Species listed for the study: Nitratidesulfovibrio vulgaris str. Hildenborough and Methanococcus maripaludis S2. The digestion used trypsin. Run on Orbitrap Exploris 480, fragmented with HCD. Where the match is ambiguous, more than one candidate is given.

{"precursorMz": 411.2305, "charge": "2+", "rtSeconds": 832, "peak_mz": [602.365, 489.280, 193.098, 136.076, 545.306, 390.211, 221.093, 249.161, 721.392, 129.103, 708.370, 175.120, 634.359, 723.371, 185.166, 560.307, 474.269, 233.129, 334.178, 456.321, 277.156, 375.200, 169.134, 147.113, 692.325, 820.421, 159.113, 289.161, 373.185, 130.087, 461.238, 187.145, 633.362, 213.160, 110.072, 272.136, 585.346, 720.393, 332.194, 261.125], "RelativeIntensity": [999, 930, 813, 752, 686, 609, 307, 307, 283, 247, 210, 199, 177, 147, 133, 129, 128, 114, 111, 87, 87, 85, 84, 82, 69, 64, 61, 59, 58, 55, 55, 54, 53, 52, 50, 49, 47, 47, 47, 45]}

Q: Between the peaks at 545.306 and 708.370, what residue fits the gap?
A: The residue mass of tyrosine (Y) is 163.063, which matches the gap of 163.064.

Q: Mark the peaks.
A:
175.120 → y1
375.200 → y3
474.269 → y4
545.306 → y5
708.370 → y6
277.156 → b2
249.161 → a2
334.178 → int. YAV
136.076 → imm. Y

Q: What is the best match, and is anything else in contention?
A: LYAVAER (secure)

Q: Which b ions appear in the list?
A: b2.

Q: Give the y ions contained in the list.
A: y1, y3, y4, y5 and y6.